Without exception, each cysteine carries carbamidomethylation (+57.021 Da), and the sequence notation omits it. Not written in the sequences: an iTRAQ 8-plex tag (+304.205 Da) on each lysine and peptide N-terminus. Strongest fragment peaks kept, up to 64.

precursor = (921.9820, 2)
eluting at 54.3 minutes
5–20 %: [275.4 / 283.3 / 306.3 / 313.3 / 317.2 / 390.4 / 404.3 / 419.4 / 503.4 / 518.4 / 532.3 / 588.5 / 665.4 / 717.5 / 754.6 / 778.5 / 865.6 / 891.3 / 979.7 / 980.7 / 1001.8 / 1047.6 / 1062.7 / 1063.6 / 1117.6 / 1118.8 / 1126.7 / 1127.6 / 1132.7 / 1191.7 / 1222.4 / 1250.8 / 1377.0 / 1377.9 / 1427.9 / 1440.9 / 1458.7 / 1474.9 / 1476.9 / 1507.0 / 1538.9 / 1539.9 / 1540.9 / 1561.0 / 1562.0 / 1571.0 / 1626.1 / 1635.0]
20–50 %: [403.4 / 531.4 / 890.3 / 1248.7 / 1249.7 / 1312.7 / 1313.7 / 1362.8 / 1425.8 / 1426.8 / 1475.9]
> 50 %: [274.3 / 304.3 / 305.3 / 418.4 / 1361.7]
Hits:
#1 LIGEM[Oxidation]NSLFDEVR (prob. 99%)
Modifications: oxidation on M5; Formula: C73[13C]7H131N20[15N]O26S; Precursor error: -0.3 ppm; Bonds covered: 11 of 12; Observed mass: 1841.949 Da
Peak assignments: 274.3 = y2, 390.4 = a1, 403.4 = y3, 404.3 = y3 isotope, 418.4 = b1, 419.4 = b1 isotope, 503.4 = a2, 518.4 = y4, 531.4 = b2, 532.3 = b2 isotope, 588.5 = b3, 665.4 = y5, 717.5 = b4, 778.5 = y6, 865.6 = y7, 979.7 = y8, 1047.6 = b7-H2O, 1126.7 = y9, 1312.7 = y11, 1313.7 = y11 isotope, 1425.8 = y12, 1426.8 = y12 isotope, 1440.9 = b10

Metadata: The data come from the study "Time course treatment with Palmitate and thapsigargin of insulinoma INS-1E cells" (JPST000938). The sample material stems from Rattus rattus. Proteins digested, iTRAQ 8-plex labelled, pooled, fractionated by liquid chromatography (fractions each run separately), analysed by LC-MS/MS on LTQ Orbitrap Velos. Sample conditions: material: INS-1E insulinoma cells; strain: INS-1E. Cleaved with trypsin. Instrument = LTQ Orbitrap Velos; fragmentation = CID. Expect fragment mass errors of up to 0.5 m/z.